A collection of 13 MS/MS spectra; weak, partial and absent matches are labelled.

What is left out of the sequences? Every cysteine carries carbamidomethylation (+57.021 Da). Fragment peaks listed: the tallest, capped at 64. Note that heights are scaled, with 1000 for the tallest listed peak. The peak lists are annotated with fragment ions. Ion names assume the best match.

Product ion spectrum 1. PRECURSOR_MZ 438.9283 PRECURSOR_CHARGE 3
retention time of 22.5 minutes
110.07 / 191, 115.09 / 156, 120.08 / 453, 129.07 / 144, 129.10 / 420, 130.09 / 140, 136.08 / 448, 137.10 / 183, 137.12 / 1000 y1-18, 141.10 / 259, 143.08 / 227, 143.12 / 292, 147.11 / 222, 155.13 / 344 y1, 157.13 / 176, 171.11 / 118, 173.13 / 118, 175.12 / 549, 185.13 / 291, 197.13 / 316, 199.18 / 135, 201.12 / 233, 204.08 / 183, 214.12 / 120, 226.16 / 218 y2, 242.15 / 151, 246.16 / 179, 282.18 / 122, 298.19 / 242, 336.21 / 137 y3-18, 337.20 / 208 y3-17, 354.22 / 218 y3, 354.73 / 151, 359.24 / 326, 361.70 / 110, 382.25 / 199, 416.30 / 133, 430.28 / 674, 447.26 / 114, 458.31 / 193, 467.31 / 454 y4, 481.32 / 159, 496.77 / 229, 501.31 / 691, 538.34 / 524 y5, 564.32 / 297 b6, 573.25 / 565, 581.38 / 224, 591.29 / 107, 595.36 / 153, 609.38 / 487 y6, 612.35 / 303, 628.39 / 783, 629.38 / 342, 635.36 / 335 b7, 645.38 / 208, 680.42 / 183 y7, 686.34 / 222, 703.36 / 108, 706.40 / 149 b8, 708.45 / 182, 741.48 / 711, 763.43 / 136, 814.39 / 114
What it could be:
* VDK(+8)AAAAAAALQAK(+8) - 99%
Elemental formula: C44[13C]12H99N13[15N]4O18 | Source protein: Large ribosomal subunit protein uL4 (RPL4, P36578)

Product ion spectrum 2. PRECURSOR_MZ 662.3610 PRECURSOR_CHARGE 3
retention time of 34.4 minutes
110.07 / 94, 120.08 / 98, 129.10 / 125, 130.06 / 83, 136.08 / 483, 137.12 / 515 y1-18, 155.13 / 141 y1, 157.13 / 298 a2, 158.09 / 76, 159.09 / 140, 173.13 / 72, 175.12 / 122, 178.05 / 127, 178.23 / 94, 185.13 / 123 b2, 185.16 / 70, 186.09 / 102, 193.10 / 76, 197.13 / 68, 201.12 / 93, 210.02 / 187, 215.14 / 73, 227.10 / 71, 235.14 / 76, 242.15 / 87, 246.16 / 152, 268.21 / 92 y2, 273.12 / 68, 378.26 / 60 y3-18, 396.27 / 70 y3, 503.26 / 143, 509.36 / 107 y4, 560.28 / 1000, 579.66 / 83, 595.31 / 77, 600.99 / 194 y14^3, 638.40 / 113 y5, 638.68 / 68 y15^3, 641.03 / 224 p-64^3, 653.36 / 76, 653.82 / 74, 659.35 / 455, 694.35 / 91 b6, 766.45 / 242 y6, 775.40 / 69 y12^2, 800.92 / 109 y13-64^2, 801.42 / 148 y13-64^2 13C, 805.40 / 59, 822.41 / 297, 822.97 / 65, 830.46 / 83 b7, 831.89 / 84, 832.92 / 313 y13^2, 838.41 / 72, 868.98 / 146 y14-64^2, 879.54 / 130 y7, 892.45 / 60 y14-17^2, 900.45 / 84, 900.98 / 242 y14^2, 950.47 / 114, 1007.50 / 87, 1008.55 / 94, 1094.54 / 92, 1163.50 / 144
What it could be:
* ALK(+8)DEEK(+8)M(ox)ELQEIQLK(+8) - 99%
Elemental formula: C66[13C]18H145N15[15N]6O30S | Source protein: Tropomyosin alpha-3 chain (TPM3, P06753)

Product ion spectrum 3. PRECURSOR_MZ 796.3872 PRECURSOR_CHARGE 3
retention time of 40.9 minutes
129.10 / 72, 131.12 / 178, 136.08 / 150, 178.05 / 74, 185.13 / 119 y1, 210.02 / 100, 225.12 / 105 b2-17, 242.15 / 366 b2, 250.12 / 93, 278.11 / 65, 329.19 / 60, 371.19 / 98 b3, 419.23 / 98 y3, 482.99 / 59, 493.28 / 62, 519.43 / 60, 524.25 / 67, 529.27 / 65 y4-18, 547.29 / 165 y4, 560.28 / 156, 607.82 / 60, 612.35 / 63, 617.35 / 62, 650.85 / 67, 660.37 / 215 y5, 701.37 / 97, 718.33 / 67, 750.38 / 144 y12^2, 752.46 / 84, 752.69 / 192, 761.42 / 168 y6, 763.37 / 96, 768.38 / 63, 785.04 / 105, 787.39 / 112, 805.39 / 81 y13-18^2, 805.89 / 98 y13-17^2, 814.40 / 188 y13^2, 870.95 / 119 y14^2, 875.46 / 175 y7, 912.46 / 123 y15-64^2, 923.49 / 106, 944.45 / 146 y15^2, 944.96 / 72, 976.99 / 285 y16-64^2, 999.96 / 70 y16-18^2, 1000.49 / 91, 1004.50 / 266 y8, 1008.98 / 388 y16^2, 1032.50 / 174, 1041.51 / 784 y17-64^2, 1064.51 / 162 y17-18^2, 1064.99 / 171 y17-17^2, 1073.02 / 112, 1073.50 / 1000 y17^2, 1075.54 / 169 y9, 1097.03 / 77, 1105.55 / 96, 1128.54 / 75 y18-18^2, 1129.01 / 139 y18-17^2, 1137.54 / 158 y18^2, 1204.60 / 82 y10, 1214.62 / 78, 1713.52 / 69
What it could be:
* LQEEM(ox)LQR(+10)EEAENTLQSFR(+10) - 99%
Elemental formula: C86[13C]12H159N21[15N]8O37S | Source protein: Vimentin (VIM, P08670)

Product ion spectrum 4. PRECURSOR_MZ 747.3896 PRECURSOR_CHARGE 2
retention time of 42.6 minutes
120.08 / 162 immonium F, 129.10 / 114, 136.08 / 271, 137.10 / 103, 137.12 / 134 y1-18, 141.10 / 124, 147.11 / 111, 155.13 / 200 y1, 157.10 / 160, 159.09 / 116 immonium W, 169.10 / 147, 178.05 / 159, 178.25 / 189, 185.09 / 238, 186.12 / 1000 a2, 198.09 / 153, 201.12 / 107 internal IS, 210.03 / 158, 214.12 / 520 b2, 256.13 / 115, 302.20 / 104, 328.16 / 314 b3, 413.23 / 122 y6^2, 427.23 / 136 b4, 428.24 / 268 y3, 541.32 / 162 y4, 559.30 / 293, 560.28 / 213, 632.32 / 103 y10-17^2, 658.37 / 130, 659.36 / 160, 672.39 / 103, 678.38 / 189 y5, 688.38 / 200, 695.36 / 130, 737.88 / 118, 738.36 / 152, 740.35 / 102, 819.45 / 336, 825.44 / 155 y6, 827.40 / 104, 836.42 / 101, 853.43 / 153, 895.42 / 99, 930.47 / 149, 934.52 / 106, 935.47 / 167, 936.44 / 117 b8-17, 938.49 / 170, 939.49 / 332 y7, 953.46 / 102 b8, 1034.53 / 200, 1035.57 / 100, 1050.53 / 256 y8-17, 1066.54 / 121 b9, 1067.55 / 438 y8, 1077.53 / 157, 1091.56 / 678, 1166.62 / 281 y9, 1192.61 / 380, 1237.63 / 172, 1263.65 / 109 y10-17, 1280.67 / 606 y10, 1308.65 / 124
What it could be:
* NVNVQNFHISWK(+8) - 99%
Elemental formula: C62[13C]6H100N18[15N]2O18 | Source protein: Alpha-actinin-4 (ACTN4, O43707)

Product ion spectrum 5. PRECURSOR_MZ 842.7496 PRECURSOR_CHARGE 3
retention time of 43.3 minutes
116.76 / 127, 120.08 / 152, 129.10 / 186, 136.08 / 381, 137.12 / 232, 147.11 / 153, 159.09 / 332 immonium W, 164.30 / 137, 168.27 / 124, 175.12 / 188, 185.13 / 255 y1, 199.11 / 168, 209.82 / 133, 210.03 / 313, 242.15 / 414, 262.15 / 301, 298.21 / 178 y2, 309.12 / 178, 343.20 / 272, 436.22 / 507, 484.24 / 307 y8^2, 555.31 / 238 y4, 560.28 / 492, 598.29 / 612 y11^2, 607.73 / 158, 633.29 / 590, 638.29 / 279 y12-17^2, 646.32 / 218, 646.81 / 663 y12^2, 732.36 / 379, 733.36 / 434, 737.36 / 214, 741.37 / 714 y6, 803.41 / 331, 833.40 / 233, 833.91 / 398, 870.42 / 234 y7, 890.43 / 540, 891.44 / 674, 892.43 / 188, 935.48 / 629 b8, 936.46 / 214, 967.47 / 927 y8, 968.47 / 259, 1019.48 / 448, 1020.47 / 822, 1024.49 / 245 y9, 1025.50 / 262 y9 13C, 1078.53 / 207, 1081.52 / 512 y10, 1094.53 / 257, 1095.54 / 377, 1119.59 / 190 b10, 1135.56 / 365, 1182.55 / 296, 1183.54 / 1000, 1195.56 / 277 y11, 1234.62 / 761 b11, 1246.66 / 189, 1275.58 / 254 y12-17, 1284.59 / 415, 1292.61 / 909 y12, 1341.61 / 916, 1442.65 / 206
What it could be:
* K(+8)IDAAQNWLADPNGGPEGEEQIR(+10) - 99%
Elemental formula: C95[13C]12H166N26[15N]6O38 | Source protein: Vinculin (VCL, P18206)

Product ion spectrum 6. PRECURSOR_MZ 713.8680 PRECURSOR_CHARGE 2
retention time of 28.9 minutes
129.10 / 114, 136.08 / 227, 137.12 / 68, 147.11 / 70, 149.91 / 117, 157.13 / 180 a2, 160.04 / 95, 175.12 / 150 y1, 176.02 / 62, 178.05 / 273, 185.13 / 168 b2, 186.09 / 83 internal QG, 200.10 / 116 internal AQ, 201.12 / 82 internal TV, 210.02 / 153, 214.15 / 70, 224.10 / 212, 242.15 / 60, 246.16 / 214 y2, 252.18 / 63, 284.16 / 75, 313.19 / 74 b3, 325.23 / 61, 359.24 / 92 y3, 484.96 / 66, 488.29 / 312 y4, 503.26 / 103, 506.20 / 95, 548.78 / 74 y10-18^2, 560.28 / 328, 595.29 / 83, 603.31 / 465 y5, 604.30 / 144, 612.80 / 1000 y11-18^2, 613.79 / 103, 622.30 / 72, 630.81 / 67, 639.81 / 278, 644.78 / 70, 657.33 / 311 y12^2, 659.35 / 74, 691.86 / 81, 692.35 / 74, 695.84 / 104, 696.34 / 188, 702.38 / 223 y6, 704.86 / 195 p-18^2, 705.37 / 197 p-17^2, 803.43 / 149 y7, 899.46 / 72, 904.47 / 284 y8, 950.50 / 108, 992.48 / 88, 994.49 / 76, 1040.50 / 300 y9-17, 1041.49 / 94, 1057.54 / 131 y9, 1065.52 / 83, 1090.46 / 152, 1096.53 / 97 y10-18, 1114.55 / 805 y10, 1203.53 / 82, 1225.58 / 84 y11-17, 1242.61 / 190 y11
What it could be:
* LAQGH(ox)TTVDELAR - 90%
Elemental formula: C59H99N19O22 | Source protein: Plectin (PLEC, Q15149)

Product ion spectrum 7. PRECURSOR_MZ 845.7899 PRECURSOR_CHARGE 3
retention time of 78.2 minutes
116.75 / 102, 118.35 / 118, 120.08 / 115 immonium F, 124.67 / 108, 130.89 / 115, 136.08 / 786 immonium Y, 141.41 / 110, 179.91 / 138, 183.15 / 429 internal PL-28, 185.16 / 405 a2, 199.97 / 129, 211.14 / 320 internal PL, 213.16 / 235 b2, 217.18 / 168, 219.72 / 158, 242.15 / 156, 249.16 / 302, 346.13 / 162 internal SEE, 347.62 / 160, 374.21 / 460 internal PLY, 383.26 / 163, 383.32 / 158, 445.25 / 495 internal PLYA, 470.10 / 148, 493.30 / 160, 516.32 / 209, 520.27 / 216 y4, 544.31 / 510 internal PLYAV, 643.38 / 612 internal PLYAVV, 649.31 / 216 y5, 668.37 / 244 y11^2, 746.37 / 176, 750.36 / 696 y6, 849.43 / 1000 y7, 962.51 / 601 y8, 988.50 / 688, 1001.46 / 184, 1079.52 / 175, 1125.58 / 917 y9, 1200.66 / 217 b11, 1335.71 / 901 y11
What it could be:
* LVPLYAVVSEEPIYIVTEFMSK(+8) - 90%
Elemental formula: C114[13C]6H187N21[15N]2O34S | Source protein: Tyrosine-protein kinase Yes (YES1, P07947)

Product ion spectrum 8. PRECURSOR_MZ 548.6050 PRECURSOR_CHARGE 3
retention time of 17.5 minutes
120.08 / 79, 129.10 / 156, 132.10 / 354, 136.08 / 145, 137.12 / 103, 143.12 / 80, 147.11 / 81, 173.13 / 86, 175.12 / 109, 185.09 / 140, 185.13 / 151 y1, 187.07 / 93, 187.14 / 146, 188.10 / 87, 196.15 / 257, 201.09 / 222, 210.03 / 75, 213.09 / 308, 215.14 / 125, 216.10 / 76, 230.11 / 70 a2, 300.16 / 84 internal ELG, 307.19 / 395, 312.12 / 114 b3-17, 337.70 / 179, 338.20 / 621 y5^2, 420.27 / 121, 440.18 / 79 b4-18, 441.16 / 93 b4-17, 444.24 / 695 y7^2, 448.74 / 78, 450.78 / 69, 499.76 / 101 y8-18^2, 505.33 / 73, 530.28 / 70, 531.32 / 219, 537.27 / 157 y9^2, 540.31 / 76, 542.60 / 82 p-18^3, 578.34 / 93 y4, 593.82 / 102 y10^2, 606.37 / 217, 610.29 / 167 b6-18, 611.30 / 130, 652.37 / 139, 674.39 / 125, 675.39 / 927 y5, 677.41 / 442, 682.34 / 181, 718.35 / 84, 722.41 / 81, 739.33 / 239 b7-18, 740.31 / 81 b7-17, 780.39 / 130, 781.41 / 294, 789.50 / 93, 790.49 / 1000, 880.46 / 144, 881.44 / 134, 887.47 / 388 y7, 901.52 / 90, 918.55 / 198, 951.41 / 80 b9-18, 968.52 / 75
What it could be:
* QEAELGEPDPEQK(+8)R(+10) - 90%
Elemental formula: C55[13C]12H108N14[15N]6O27 | Source protein: Myosin phosphatase Rho-interacting protein (MPRIP, Q6WCQ1)

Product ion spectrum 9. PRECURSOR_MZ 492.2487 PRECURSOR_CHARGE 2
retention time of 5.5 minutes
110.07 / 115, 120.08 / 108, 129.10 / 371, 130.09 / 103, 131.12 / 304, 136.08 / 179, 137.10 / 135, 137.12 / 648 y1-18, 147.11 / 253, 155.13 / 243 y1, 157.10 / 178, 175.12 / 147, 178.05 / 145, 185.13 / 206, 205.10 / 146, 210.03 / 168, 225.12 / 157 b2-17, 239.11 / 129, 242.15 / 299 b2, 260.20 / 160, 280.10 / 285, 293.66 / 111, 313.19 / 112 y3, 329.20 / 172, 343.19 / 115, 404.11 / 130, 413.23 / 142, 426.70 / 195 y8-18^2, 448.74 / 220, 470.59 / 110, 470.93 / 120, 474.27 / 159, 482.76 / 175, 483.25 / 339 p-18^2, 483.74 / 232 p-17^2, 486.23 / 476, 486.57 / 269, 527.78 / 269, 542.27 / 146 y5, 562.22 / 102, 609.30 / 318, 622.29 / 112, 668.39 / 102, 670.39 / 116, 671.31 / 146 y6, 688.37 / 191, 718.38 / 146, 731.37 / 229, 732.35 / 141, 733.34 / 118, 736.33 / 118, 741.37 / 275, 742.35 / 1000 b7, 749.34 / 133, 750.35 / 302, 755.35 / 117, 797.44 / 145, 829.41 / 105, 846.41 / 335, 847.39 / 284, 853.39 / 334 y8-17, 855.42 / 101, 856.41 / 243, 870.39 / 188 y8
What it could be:
* LQAENDASK(+8) - 99%
Elemental formula: C33[13C]6H66N10[15N]2O17 | Source protein: Kinesin-1 heavy chain (KIF5B, P33176)

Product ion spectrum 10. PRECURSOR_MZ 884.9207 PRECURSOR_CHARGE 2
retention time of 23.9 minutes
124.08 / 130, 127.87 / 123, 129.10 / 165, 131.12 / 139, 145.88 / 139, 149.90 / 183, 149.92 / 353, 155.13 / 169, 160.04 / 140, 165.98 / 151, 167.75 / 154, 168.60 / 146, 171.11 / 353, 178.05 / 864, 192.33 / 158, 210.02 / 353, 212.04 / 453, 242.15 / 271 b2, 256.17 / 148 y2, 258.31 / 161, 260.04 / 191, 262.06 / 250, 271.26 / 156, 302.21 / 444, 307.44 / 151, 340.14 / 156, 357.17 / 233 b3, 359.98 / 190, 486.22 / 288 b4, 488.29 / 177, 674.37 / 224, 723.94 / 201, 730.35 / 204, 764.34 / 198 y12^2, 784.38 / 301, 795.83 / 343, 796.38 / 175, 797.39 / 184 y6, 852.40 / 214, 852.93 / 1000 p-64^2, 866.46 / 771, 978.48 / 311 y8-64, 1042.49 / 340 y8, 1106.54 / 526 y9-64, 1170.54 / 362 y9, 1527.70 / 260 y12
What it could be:
* LQDEIQNMK(+8)EEM(ox)AR(+10) - 90%
* LQDEIQNM(ox)K(+8)EEMAR(+10) - 10%
Same sequence; the site is what is uncertain.
Elemental formula: C58[13C]12H119N15[15N]6O27S2 | Source protein: Vimentin (VIM, P08670)

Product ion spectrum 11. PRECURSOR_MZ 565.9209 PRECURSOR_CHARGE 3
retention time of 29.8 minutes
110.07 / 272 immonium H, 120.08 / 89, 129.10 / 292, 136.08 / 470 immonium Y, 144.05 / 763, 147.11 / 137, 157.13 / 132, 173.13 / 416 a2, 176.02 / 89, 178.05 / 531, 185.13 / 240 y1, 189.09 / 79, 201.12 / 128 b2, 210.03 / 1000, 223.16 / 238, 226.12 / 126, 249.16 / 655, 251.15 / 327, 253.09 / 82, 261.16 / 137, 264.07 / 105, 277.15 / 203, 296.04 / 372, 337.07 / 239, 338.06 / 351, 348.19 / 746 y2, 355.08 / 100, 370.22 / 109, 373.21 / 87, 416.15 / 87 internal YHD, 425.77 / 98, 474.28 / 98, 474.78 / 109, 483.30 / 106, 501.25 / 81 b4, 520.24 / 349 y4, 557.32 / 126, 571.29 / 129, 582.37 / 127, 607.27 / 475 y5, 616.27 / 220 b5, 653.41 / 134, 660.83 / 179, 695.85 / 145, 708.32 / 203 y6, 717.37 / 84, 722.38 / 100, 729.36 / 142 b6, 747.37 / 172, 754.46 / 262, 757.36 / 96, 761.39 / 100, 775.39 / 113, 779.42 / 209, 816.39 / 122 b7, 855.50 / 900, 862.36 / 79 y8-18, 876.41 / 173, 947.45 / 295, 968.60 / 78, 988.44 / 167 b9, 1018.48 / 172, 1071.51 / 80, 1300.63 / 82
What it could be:
* SLYHDISGDTSGDYR(+10) - 99%
Elemental formula: C65[13C]6H104N16[15N]4O28 | Source protein: Annexin A11 (ANXA11, P50995)

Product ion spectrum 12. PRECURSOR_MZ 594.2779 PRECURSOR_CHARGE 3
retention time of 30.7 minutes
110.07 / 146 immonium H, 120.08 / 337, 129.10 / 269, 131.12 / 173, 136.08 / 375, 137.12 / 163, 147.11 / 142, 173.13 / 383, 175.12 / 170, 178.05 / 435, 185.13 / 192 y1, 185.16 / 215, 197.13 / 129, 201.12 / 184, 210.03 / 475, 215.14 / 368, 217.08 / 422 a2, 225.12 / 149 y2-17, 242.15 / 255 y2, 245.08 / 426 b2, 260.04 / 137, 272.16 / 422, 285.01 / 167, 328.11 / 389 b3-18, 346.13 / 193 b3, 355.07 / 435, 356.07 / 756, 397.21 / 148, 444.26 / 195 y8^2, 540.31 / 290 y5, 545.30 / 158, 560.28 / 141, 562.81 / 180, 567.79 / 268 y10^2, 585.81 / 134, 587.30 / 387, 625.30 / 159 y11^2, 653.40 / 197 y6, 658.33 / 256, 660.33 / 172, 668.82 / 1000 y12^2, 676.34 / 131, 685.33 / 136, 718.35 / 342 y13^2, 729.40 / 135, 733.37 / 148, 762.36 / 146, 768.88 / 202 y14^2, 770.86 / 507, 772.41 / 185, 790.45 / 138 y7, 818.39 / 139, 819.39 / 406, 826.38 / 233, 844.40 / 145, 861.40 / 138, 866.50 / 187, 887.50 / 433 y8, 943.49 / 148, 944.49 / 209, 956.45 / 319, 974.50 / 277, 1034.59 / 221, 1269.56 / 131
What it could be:
* DETVSDCSPHIANIGR(+10) - 99%
Elemental formula: C65[13C]6H115N19[15N]4O28S | Source protein: F-actin-capping protein subunit beta (CAPZB, P47756)

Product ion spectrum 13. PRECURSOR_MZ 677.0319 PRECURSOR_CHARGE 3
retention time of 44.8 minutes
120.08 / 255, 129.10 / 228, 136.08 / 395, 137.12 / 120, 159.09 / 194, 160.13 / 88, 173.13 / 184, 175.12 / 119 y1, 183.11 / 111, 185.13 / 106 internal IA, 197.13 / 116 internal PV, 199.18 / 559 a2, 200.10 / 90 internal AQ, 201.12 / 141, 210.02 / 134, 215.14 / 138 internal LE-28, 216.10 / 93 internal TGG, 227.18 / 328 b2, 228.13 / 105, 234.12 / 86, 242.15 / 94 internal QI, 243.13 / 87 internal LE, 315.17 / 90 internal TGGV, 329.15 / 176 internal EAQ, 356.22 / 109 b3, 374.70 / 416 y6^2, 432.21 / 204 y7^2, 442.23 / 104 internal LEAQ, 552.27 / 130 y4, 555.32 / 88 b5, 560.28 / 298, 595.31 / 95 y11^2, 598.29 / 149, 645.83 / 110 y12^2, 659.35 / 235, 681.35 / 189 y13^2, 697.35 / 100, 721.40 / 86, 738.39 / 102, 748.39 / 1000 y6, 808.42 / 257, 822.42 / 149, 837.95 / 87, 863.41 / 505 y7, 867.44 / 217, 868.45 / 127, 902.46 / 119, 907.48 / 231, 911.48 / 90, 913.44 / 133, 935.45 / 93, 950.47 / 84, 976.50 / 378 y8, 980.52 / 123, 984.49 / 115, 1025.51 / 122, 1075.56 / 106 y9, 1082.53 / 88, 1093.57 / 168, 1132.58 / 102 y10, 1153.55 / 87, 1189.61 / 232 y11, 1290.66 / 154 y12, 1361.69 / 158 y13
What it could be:
* LLEAQIATGGVIDPVH(ox)SHR - 40%
* LLEAQIATGGVIDPVHSH(ox)R - 35%
Same sequence; the site is what is uncertain.

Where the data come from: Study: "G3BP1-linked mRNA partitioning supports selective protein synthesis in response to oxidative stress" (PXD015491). Biological source: Homo sapiens. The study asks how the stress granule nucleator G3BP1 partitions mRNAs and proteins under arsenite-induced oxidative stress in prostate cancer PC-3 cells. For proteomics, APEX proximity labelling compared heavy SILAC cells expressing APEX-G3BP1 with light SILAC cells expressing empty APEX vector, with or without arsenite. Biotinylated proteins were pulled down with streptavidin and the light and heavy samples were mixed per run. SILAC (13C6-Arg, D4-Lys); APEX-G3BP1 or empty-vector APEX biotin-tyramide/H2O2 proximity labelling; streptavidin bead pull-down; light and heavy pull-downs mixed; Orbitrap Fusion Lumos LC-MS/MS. Experimental condition: strain: PC-3; material: cells; extract: streptavidin pull-down of APEX-biotinylated proteins; silac mix: light empty-vector APEX control and heavy APEX-G3BP1. The digesting enzyme was trypsin. These are HCD spectra acquired on Orbitrap Fusion Lumos.